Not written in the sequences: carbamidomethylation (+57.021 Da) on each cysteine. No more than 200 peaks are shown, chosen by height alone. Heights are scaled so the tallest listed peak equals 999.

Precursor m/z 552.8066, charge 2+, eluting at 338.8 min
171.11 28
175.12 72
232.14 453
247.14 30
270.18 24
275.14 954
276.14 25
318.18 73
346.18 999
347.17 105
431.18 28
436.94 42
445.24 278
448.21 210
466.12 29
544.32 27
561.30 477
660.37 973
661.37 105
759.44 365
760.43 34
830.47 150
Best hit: [Formyl]-VFAVVITDGR
How sure: 90%
Mods: formylation on the N-terminus | Theoretical neutral mass: 1103.5975 Da | Precursor error: +1.0 ppm | Bonds covered: 8 of 9 | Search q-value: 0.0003 | Source protein: Collagen alpha-2(VI) chain (COL6A2, P12110) | Species: Homo sapiens | Order not fixed by the main ion series: V1-F2
Fragment assignments:
y1+ +R	175.12
y2+ +G	232.14
y3+ +D	347.17
y4+ +T	448.21
y5+ +I	561.30
y6+ +V	660.37
y7+ +V	759.44
y8+ +A	830.47
b2+ +[Formyl]-VF	275.14
b3+ +A	346.18
b4+ +V	445.24
y4-NH3+	431.18
a2+	247.14
a3+	318.18
internal AV	171.11
internal AVV	270.18
b2+ isotope	276.14
y6+ isotope	661.37
y7+ isotope	760.43

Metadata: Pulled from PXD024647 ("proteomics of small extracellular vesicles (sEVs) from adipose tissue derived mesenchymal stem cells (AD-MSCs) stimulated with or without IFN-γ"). The material is from Homo sapiens. Passage 4 cells conditioned serum-free 48 h; supernatant cleared, 0.22 µm filtered, ultracentrifuged at 210,000 g and PBS-washed; DTT/iodoacetamide, trypsin digestion; nanoLC (L-column2 ODS, 50 cm) on Q Exactive Plus, Mascot and Scaffold spectral counting. Sample conditions: strain: adipose tissue-derived mesenchymal stem cells (passage 4); material: small extracellular vesicles from culture supernatant; treatment: interferon gamma pre-conditioning; medium: serum-free advanced DMEM with GlutaMAX; time: 48 h conditioning; extract: ultracentrifugation-enriched small extracellular vesicles, tryptic digest. enzyme=trypsin.